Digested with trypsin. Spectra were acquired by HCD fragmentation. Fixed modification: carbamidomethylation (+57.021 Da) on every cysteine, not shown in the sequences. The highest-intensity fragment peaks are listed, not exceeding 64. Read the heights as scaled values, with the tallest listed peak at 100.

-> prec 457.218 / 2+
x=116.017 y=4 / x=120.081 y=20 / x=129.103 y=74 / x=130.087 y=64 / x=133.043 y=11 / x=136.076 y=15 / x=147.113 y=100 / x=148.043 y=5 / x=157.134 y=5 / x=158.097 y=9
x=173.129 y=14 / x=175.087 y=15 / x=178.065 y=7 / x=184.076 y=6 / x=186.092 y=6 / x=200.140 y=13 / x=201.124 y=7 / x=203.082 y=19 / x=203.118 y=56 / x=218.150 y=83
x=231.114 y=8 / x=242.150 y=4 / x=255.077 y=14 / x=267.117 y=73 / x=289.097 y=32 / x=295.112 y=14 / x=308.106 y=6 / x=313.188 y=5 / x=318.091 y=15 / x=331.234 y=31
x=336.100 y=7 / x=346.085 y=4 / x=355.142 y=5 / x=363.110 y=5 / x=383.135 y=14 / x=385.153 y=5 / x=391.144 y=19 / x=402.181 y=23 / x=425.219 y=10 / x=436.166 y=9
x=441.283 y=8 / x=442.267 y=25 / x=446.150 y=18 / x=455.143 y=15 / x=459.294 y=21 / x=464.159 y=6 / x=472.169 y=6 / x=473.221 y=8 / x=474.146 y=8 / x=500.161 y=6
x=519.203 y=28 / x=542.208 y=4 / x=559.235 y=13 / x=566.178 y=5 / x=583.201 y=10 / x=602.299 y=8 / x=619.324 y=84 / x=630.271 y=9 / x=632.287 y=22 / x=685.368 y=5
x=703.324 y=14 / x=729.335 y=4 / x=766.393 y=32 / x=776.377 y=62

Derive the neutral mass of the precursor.
A neutral mass of 912.421 Da follows from (m/z − 1.00728) × 2.

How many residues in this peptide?
It has 7 residues.

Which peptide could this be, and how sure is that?
M(ox)FCQLAK
Est. probability: 0.99

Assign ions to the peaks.
y1 (147.113), y5 (619.324), y2 (218.150), y1-H2O (129.103), a2 (267.117), y1-NH3 (130.087), internal CQ (289.097), y6 (766.393), y3 (331.234), b4-CH4SO (519.203), y4-NH3 (442.267), internal CQL (402.181), b5-CH4SO (632.287), y4 (459.294), immonium F (120.081), b3-CH4SO (391.144), b3 (455.143), b2 (295.112), b6-CH4SO (703.324), y2-H2O (200.140), immonium C(cam) (133.043), precursor-CH4SO²⁺ (425.219), b4 (583.201), internal FCQ (436.166), internal CQLA (473.221), b2-CH4SO (231.114), y5-NH3 (602.299), y4-H2O (441.283), y2-NH3 (201.124), internal FC (308.106), internal QLA (313.188), b4-NH3 (566.178), internal QL (242.150)